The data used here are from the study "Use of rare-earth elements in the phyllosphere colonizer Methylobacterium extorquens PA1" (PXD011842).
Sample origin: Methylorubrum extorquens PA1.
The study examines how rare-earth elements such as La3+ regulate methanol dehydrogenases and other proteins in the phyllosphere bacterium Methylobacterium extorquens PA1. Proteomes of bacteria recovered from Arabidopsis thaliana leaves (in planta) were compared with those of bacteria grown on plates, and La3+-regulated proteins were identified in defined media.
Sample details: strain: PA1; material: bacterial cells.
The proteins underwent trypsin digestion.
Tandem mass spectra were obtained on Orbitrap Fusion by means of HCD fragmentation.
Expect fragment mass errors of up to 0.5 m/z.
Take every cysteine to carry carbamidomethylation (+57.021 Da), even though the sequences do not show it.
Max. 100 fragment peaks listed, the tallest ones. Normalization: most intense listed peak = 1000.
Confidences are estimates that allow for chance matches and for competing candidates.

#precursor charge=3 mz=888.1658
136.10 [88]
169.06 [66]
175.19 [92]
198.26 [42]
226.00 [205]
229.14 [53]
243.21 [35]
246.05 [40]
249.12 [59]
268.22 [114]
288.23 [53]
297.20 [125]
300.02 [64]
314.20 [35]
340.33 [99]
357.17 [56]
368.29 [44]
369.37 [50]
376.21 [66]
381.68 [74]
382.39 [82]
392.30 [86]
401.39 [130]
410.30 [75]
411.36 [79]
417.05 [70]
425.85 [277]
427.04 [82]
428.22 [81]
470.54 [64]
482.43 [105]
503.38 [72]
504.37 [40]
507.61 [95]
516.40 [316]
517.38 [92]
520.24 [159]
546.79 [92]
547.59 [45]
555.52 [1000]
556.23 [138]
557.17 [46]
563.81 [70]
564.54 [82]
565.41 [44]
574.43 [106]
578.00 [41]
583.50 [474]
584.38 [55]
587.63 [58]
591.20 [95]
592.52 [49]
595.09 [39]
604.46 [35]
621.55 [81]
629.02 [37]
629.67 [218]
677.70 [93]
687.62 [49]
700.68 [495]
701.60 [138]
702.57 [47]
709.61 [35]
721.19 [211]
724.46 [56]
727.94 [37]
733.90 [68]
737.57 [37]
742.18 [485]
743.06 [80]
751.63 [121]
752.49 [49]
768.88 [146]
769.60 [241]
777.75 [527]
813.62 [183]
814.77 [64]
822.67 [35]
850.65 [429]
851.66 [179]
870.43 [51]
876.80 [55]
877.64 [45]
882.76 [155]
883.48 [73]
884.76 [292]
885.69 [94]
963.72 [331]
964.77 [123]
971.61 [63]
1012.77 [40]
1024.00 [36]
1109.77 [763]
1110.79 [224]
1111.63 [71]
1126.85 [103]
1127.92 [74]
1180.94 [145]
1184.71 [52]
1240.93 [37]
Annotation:
y10 2+ or a5	555.52
y10	1109.77
b15 2+	777.75
y6	700.68
b14 2+	742.18
b5	583.50
b8 or y16 2+	850.65
b9	963.72
y4	516.40
y8	884.76
b8 2+	425.85
y10 isotope	1110.79
y5	629.67
y7	813.62
y11	1180.94
y6 isotope	701.60
y3	401.39
b9 isotope	964.77
b7	751.63
b2-NH3	268.22
b9 2+	482.43
b10	1126.85
y11 2+	591.20
y8 isotope	885.69
y4 isotope	517.38
y1	175.19
immonium Y	136.10
b10 isotope	1127.92
y7 isotope	814.77
b4	470.54
b5 isotope	584.38
b11 2+	592.52
b7 isotope	752.49
y9	1012.77
b12	1240.93
a8	822.67
Plausible peptides:
1. RQGQIPAVIYGGNQAPQAIAIDLIR	99%
Modifications: none | Matched intensity: 62% | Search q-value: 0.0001 | Species: Methylorubrum extorquens | Precursor neutral mass: 2661.476 Da | Order taken from the database: R1-Q4, P6-A7, N13-Q14